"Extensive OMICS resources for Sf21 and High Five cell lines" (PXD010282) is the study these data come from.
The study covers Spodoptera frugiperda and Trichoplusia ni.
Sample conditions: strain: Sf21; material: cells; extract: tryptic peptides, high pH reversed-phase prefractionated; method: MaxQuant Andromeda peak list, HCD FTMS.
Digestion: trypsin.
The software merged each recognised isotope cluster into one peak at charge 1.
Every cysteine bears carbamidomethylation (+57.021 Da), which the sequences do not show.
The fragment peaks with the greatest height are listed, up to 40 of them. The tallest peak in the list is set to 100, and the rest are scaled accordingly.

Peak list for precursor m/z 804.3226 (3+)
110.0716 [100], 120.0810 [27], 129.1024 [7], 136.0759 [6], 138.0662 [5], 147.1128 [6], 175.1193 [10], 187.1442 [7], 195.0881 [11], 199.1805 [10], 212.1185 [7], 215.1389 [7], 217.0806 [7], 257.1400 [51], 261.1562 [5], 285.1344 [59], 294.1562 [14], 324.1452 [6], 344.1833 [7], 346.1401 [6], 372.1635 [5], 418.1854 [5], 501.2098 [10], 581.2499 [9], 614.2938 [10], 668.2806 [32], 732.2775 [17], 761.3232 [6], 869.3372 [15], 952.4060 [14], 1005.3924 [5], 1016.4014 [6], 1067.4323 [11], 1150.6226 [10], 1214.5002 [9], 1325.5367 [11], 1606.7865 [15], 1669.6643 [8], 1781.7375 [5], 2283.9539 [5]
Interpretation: HFSEIM[Oxidation]EDQFDFHSYCM[Oxidation]R
Confidence: 0.99
Close rivals: -
Modified residues: oxidation on M6 and oxidation on M17
Elemental formula: C104H143N27O34S3
Calculated mass: 2409.9453 Da
Error: +0.3 ppm
Matched intensity: 73%
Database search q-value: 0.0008
Measured neutral mass: 2409.946 Da
Interpreted peaks: 175.12 [y1] | 732.28 [y5] | 869.34 [y6] | 1016.40 [y7] | 285.13 [b2] | 372.16 [b3] | 501.21 [b4] | 614.29 [b5] | 761.32 [b6] | 1005.39 [b8] | 418.19 [y3-CH4SO] | 581.25 [y4-CH4SO] | 668.28 [y5-CH4SO] | 952.41 [y7-CH4SO] | 1067.43 [y8-CH4SO] | 1214.50 [y9-CH4SO] | 257.14 [a2] | 217.08 [SE internal] | 110.07 [imm H] | 120.08 [imm F] | 136.08 [imm Y]